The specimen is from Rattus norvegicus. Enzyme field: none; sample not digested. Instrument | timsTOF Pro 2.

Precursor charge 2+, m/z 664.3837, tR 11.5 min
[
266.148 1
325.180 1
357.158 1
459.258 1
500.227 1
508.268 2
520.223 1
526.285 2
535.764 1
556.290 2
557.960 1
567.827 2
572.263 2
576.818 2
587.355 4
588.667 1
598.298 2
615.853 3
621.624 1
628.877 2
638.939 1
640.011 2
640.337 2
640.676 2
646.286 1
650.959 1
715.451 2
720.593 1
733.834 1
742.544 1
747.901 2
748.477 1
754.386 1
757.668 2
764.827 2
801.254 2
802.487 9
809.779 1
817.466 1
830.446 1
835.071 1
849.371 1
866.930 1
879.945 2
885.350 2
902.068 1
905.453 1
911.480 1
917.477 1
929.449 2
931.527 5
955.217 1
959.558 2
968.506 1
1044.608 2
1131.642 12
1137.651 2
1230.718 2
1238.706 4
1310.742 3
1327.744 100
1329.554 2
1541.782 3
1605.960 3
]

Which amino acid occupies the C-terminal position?
The residue is alanine (A).

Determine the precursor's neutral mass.
Taking the proton mass 1.00728 off the m/z and then multiplying by 2 gives 1326.753 Da.

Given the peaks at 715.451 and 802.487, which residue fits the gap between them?
Here the gap is 87.036, a match for serine (S) with its residue mass of 87.032.

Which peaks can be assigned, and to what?
459.258 y5; 587.355 y6 +K; 715.451 y7 +K; 802.487 y8 +S; 931.527 y9 +E; 1044.608 y10 +L; 1131.642 y11 +S; 1230.718 y12 +V; 615.853 y12++; 526.285 b5; 1238.706 b12; 266.148 b3-H2O; 508.268 b5-H2O; 1327.744 parent

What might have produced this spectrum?
#1 PVSLESKKAARAA	99%

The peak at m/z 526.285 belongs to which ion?
At m/z 526.285: b5, corresponding to the first 5 residues (PVSLE), charge 1+.

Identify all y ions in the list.
y5, y6, y7, y8, y9, y10, y11 and y12.

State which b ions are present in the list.
b5 and b12.

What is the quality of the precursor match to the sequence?
The calculated m/z is 664.3883, so the error is -6.8 ppm.